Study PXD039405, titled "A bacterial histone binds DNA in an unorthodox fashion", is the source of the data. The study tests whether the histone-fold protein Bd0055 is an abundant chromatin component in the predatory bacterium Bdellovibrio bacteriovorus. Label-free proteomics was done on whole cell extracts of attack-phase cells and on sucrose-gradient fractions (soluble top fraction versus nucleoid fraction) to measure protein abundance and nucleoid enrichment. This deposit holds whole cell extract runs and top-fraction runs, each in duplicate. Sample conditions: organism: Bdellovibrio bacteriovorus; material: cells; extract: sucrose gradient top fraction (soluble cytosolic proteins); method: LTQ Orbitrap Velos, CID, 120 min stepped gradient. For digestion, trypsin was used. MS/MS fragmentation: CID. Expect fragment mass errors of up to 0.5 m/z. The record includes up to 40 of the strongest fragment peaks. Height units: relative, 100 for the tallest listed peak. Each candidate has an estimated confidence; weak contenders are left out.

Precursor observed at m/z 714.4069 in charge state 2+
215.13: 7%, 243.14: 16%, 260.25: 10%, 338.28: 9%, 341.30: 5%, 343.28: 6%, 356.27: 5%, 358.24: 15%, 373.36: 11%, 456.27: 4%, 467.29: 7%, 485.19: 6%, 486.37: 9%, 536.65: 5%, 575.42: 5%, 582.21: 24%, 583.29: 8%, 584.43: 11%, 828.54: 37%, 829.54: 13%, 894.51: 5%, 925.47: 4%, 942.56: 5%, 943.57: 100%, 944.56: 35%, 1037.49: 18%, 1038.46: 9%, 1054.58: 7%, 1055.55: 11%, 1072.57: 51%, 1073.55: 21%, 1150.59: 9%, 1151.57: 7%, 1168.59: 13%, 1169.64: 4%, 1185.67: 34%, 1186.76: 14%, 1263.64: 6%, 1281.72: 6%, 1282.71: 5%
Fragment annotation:
ion	m/z
a2	215.13
b2	243.14
y2	260.25
b3-H2O	338.28
y6²⁺	358.24
y3	373.36
b4-H2O	467.29
b4	485.19
y4	486.37
b5-H2O	582.21
b5-H2O 13C	583.29
y10-H2O²⁺	584.43
y7	828.54
y7 13C	829.54
b8	942.56
y8	943.57
y8 13C	944.56
b9-H2O	1037.49
b9-H2O 13C	1038.46
y9-H2O	1054.58
b9	1055.55
y9	1072.57
y9 13C	1073.55
b10-H2O	1150.59
b10	1168.59
b10 13C	1169.64
y10	1185.67
y10 13C	1186.76
b11-H2O	1263.64
Leading candidate: EILEDLDNLILK
ID confidence: 0.99
Monoisotopic mass: 1426.7919 Da
Error: +5.1 ppm
Intensity explained: 90%